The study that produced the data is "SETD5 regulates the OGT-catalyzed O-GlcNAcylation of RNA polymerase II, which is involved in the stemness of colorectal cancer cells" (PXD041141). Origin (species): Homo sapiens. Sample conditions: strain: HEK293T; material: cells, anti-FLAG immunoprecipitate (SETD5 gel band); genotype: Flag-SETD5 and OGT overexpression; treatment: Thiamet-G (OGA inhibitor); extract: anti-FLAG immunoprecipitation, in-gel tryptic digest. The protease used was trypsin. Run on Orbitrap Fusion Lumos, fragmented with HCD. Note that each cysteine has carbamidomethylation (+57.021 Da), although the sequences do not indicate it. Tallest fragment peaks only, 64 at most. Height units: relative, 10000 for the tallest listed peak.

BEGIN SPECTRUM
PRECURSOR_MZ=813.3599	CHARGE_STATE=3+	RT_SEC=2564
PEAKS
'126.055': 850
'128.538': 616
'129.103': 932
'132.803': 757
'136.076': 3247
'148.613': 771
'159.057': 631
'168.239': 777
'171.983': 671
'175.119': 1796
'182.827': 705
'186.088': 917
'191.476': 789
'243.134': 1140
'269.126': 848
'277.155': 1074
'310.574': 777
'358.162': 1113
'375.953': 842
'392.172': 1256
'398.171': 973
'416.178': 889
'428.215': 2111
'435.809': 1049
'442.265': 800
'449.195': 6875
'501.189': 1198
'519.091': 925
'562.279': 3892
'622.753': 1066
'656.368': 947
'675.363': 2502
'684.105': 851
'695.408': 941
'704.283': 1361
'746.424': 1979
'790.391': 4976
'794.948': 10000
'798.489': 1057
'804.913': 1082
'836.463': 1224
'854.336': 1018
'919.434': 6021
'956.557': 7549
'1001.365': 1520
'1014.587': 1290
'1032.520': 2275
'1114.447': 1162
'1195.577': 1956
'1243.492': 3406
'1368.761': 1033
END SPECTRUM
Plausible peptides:
1) GQTEHDEGM(ox)LEYLEDIIGCGR: 0.99
Mods: oxidation on M9
Monoisotopic mass: 2437.0526 Da
Matched intensity: 53%
Bond coverage: 14 of 20
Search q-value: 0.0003
Protein's organism: Homo sapiens
Order taken from the database: G1-Q2, T3-E4, H5-G8, C19-G20
Marked peaks: 136.076 [immonium Y] | 175.119 [y(1)] | 186.088 [b(2)] | 243.134 [internal-LE] | 269.126 [b(3)-18] | 277.155 [internal-YL] | 358.162 [internal-LED] | 392.172 [y(3)] | 398.171 [b(4)-18] | 416.178 [b(4)] | 449.195 [y(4)] | 501.189 [b(9)^2+] | 562.279 [y(5)] | 675.363 [y(6)] | 790.391 [y(7)] | 854.336 [b(8)] | 919.434 [y(8)] | 1001.365 [b(9)] | 1032.520 [y(9)] | 1114.447 [b(10)] | 1195.577 [y(10)] | 1243.492 [b(11)]